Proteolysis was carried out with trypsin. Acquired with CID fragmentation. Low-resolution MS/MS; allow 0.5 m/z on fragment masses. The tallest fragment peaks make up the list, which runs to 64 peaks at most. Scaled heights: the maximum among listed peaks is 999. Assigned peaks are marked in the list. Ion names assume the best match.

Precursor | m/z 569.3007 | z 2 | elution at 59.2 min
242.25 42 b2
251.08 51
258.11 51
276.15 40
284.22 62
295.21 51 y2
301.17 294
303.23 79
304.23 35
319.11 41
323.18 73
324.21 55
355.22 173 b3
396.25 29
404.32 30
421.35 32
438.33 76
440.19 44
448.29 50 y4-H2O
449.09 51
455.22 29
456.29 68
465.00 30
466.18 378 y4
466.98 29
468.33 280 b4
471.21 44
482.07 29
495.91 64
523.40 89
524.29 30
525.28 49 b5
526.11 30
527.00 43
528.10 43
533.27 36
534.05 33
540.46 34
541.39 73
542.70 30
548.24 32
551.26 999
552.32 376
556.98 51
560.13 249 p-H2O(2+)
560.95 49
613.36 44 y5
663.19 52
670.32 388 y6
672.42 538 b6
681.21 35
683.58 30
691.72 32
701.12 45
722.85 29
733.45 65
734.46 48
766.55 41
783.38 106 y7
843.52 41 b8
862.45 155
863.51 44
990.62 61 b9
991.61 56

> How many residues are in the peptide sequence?
Residue count: 10.

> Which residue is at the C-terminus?
Glutamate (E).

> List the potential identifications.
IQLIGFGNFE
Match confidence: confident
Other candidates: -

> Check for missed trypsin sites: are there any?
Count: 0.